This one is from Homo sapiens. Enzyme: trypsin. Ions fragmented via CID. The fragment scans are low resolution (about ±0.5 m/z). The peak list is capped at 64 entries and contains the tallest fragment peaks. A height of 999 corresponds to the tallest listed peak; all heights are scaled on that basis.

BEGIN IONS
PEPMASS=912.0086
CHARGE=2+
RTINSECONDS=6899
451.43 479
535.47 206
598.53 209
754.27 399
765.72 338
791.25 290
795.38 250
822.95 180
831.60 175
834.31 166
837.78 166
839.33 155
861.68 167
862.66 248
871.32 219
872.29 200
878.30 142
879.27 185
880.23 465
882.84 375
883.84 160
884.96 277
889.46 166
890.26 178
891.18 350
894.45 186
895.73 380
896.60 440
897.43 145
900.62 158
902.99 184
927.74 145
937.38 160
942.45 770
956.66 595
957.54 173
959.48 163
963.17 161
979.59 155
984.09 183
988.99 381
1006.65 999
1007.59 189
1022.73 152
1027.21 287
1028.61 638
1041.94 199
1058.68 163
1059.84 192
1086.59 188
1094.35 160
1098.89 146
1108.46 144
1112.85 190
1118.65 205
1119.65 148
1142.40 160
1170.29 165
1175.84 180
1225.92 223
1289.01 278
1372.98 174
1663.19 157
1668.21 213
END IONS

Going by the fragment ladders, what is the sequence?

The 2+ precursor at m/z 912.0086 corresponds to a neutral mass of 1822.003 Da.

The y-ion series, read from the C-terminus, with a start of 19.018 (water plus a proton):
y1 451.43: +432.41 = K(+304.21)
y2 598.53: +147.10 = F
y? 927.74: +329.21 = an open gap
y? 1028.61: +100.87 = T
y? 1175.84: +147.23 = F
y? 1289.01: +113.17 = L/I
Delta mass, final y ion to intact peptide (MH+): 534.00 = a gap, perhaps D + D, or E + T, or M + V, after taking off the terminal +304.21

b-ion series, N-terminus onward, starting at 1.007 (a proton):
b2 535.47: +534.46 = a gap, perhaps D + D, or E + T, or M + V, after taking off the terminal +304.21
b4 795.38: +259.91 = a gap, perhaps E + M, or F + L/I, or L/I + M(+15.99), or P + Y
b5 896.60: +101.22 = T
b7 1112.85: +216.25 = a gap, perhaps D + T, or E + S
b8 1225.92: +113.07 = L/I
b9 1372.98: +147.06 = F
Difference between MH+ less water and the last b ion: 432.02 = K(+304.21)

Combined: [534.46 Da]LFT[216.25 Da]LFK[TMTpro]. These steps give only the mass of each gap. L = Leu or Ile.

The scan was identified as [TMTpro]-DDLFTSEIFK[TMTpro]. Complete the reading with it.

534.46: [TMTpro]-DD, 534.261 by calculation
216.25: SE, 216.075 by calculation
The peptide's calculated mass is 1822.001 Da.

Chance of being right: 0.99
Fragment matches: [(451.43, "y1"), (535.47, "b2"), (598.53, "y2"), (795.38, "b4"), (896.60, "b5"), (897.43, "b5 13C"), (902.99, "parent-H2O++"), (927.74, "y5"), (1028.61, "y6"), (1112.85, "b7"), (1175.84, "y7"), (1225.92, "b8"), (1289.01, "y8"), (1372.98, "b9")]